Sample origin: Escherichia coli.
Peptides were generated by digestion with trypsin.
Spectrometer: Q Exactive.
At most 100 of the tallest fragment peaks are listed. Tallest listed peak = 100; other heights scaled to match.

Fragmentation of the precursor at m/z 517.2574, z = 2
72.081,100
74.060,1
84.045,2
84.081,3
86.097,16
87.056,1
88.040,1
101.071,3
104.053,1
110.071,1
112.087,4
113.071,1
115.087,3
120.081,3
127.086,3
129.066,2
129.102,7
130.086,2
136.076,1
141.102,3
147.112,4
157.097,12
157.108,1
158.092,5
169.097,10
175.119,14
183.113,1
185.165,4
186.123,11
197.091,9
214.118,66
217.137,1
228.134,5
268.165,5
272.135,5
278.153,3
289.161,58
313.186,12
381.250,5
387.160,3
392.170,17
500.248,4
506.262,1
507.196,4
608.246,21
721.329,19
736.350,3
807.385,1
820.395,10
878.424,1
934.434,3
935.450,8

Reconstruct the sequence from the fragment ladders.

The precursor m/z of 517.2574 at charge 2+ translates to a neutral mass of 1032.500 Da.

Reading the y ions from the C-terminus, with water plus a proton (19.018) as the start:
y1 175.119: +156.101 = R
y3 392.170: +217.051 = a gap that may be C(+57.02) + G (this step gives no order)
y4 507.196: +115.026 = D
y5 608.246: +101.050 = T
y6 721.329: +113.083 = L/I
y7 820.395: +99.066 = V
y8 934.434: +114.039 = N
From the final y ion to the full peptide (MH+): 99.07 = V

Start at 1.007 (a proton) and follow the b series from the N-terminus:
b2 214.118: +213.111 = a gap that may be G + R, or N + V (this step gives no order)
b3 313.186: +99.068 = V

Result: VNVLTD[gap 217.051]R, incomplete where a mass is shown. Read L as L or I.

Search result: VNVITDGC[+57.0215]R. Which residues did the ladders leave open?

Gap 217.051 -> GC[+57.0215] (217.052)
Whole peptide: calculated 1032.502 Da, measured 1032.500.

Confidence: 99%
Assigned peaks:
ion	m/z
immonium V	72.081
immonium T	74.060
immonium L/I	86.097
immonium N	87.056
immonium D	88.040
immonium R-NH3	112.087
y1-H2O	157.108
y1-NH3	158.092
y1	175.119
a2	186.123
b2-NH3	197.091
b2	214.118
b3	313.186
y3	392.170
y4	507.196
y5	608.246
y6	721.329
y7	820.395
y8	934.434
Another precursor seems to contribute: VGAATEVEMK [z=2] - y1 147.112, b2 157.097, b3 228.134, y2 278.153, y4 506.262, y6 736.350, y7 807.385, y8 878.424, y9 935.450